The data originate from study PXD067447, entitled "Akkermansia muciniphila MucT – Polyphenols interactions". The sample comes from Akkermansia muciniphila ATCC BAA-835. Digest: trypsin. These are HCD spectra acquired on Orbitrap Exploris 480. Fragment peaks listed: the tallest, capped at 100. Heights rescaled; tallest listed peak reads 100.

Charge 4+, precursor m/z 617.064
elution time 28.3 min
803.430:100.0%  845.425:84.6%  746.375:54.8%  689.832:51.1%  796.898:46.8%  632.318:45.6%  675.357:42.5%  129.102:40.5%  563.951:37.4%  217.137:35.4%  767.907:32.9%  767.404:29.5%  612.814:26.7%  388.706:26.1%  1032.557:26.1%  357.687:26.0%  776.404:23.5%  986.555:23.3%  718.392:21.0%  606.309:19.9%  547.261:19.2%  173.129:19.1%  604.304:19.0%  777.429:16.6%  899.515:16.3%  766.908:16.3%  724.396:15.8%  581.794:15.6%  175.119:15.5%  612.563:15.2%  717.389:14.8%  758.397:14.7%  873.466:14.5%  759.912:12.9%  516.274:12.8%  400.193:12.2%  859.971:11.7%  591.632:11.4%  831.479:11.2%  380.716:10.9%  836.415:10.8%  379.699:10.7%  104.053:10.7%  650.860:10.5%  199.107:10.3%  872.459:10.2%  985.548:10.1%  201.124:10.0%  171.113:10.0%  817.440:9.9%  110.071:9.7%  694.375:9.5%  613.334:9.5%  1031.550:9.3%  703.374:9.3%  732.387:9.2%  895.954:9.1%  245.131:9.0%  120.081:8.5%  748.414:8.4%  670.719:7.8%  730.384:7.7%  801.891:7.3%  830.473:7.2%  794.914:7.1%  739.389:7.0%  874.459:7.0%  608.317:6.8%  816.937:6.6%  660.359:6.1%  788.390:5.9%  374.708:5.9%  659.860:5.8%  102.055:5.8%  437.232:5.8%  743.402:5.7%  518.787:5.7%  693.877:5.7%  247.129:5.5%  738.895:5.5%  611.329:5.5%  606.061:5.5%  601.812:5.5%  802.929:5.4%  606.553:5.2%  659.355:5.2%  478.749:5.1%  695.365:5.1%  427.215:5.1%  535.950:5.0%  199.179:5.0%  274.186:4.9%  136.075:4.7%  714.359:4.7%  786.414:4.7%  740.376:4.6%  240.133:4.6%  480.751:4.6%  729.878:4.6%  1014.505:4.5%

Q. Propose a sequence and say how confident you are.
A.
1. RNEFKTPTLDTMAAEGMQLRR, confident

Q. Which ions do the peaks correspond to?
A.
175.12 → y1
380.72 → y6²⁺
480.75 → y8²⁺
1031.55 → y9
516.27 → y9²⁺
581.79 → y10²⁺
632.32 → y11²⁺
689.83 → y12²⁺
746.38 → y13²⁺
796.90 → y14²⁺
845.43 → y15²⁺
563.95 → y15³⁺
895.95 → y16²⁺
400.19 → b3
547.26 → b4
675.36 → b5
776.40 → b6
388.71 → b6²⁺
437.23 → b7²⁺
601.81 → b10²⁺
743.40 → y6-NH3
1014.51 → y9-NH3
788.39 → y14-NH3²⁺
836.42 → y15-H2O²⁺
758.40 → b6-H2O
379.70 → b6-H2O²⁺
478.75 → b8-H2O²⁺
748.41 → a6
612.56 → precursor-H2O⁴⁺
612.81 → precursor-NH3⁴⁺
171.11 → int TP-CO
199.11 → int TP
102.06 → immonium E
104.05 → immonium M
120.08 → immonium F

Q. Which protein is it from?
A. Sulfatase (Amuc_0953, B2UQQ0), residues 537 to 557.

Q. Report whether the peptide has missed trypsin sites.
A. missed=3; after R1, K5 and R20.

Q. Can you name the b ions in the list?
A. b3, b4, b5, b6, b7 and b10.

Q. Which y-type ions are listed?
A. y1, y6, y8, y9, y10, y11, y12, y13, y14, y15 and y16.